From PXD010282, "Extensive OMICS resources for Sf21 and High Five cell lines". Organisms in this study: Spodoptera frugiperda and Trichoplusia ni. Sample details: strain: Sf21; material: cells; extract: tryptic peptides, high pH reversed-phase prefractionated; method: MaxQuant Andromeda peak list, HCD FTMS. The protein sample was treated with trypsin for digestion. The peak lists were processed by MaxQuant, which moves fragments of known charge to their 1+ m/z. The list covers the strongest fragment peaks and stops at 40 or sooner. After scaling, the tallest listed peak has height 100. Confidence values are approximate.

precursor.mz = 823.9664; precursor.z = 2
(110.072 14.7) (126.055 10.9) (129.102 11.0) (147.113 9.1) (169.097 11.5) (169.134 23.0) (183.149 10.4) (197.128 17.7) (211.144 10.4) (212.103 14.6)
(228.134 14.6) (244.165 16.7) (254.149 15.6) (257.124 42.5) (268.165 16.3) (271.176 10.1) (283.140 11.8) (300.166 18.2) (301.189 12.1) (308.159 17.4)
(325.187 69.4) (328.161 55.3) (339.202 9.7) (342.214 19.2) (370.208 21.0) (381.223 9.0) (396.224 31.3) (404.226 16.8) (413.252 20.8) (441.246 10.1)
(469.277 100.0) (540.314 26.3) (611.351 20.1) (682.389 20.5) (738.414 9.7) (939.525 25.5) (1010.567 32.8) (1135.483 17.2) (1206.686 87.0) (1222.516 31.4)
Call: LGGAAAPVAGSLAAAPAGPK - firm, 99%
Mods: none
Share of listed intensity explained: 68%
Bond coverage: 12 of 19
Explained peaks:
| m/z | ion |
|---|---|
| 129.10 | y1-H2O |
| 147.11 | y1 |
| 169.10 | int. AP |
| 169.13 | int. PV-CO |
| 197.13 | int. PV |
| 228.13 | b3 |
| 244.17 | y2 |
| 257.12 | int. GGAA |
| 268.17 | int. APV |
| 301.19 | y3 |
| 325.19 | int. PVAG |
| 339.20 | int. AAPV |
| 342.21 | a5 |
| 370.21 | b5 |
| 413.25 | a6 |
| 441.25 | b6 |
| 469.28 | y5 |
| 540.31 | y6 |
| 611.35 | y7 |
| 682.39 | y8 |
| 939.53 | y11 |
| 1010.57 | y12 |
| 1206.69 | y14 |